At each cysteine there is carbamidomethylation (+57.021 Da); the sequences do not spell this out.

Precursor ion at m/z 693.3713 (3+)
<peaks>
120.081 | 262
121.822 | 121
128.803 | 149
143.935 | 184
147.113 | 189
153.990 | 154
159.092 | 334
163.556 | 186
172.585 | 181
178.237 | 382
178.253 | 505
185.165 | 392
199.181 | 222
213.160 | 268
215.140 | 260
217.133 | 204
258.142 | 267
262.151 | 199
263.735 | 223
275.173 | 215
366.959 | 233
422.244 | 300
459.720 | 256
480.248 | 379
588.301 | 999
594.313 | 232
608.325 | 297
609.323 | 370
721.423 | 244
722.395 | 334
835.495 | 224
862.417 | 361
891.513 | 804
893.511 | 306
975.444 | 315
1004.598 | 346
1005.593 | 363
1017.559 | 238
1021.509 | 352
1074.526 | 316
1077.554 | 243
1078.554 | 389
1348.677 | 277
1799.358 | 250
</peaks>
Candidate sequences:
1) VLESDM[Oxidation]GIGGVLGLLWFQK - very likely, 90%
PTMs: oxidation on M6
Molecular formula: C96H152N22O27S
Theoretical neutral mass: 2077.0918 Da
Precursor error: +0.1 ppm
Cleavages seen: 8 of 18
Fragment annotation: 891.513 -> y7; 185.165 -> a2; 1005.593 -> y8+i; 1004.598 -> y8; 159.092 -> imm W; 1074.526 -> b11; 975.444 -> b10; 422.244 -> y3; 608.325 -> y4; 213.160 -> b2; 258.142 -> y2-17; 120.081 -> imm F; 275.173 -> y2; 147.113 -> y1

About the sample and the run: Organism: Caenorhabditis elegans. About 1,500 worms per replicate were lysed with SDS/guanidinium buffer, sonicated with glass beads, reduced, alkylated and digested by SP3. Label-free DDA HCD nanoLC-MS/MS used a 2 h gradient on a 50 cm C18 column with an Orbitrap Fusion Lumos. Experimental condition: material: whole body; genotype: wild type; treatment: Pseudomonas lurida MYb11; time: 12 h post L4 (young adult); medium: peptone-free medium plates. The proteins underwent trypsin digestion. Fragmentation by HCD; spectra measured on Orbitrap Fusion Lumos.